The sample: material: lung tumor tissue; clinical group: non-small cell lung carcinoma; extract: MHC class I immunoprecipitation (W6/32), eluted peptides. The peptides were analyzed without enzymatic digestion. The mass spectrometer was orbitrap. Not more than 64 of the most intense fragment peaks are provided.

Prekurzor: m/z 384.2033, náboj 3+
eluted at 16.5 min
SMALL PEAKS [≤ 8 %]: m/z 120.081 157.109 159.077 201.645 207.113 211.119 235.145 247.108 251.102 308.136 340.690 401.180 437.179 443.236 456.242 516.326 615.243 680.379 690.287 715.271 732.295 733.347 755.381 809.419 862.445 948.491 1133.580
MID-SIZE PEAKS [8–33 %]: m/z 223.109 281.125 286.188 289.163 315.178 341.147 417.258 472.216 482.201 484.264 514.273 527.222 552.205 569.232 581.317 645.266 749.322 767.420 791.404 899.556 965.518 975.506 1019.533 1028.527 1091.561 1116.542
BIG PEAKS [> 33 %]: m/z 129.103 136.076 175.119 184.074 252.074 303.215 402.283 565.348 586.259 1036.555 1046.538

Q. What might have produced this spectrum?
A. NAREDYVKR
Reliability: 99%
Lower-ranked matches: n/a

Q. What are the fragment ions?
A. 175.119: y1+, 303.215: y2+, 402.283: y3+, 201.645: y3++, 565.348: y4+, 680.379: y5+, 340.690: y5++, 809.419: y6+, 965.518: y7+, 1036.555: y8+, 586.259: b5+, 749.322: b6+, 157.109: y1-H2O+, 286.188: y2-NH3+, 791.404: y6-H2O+, 948.491: y7-NH3+, 1019.533: y8-NH3+, 569.232: b5-NH3+, 732.295: b6-NH3+, 401.180: RED internal, 472.216: ARED internal, 136.076: imm(Y)

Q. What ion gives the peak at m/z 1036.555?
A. Ion: y8+. m/z: 1036.555. Corresponds to the last 8 residues (AREDYVKR), charge 1+.